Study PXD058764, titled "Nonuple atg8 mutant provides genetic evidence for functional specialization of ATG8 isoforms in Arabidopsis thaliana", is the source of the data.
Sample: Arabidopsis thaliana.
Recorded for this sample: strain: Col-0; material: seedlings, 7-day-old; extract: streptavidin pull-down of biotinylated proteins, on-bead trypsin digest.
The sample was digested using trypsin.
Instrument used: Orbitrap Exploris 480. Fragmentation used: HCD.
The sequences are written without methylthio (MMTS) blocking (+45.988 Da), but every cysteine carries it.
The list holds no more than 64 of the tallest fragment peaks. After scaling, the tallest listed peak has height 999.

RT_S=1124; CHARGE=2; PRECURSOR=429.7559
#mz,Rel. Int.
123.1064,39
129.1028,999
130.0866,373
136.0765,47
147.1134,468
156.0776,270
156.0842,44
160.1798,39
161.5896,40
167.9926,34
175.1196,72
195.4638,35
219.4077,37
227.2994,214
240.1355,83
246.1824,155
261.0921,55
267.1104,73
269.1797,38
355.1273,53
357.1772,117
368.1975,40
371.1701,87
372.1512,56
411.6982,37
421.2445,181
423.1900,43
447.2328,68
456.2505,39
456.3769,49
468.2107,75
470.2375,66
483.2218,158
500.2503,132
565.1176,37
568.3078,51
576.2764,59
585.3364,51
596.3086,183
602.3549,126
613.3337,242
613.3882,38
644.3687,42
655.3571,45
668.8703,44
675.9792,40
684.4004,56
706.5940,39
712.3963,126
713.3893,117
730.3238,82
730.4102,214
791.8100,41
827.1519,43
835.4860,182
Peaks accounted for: 147.1134 [y(1) +K]; 246.1824 [y(2) +V]; 602.3549 [y(5) +ENI]; 730.4102 [y(6) +Q]; 500.2503 [b(4)]; 613.3337 [b(5) +I]; 712.3963 [b(6) +V]; 129.1028 [y(1)-H2O]; 130.0866 [y(1)-NH3]; 713.3893 [y(6)-NH3]; 240.1355 [b(2)-NH3]; 368.1975 [b(3)-H2O]; 483.2218 [b(4)-NH3]; 596.3086 [b(5)-NH3]; 585.3364 [a(5)]; 421.2445 [precursor-NH3²⁺]; 357.1772 [internal ENI]; 372.1512 [internal QEN]; 456.2505 [internal ENIV]
Interpretation: KQENIVK
Reliability: 0.98
Could also be: -
Calculated mass: 857.4971 Da | Precursor mass error: +0.2 ppm | Matched intensity: 63% | Bond coverage: 5 of 6 | Species: Arabidopsis thaliana | Precursor neutral mass: 857.497 Da | Residues whose order the peaks leave open: E3-N4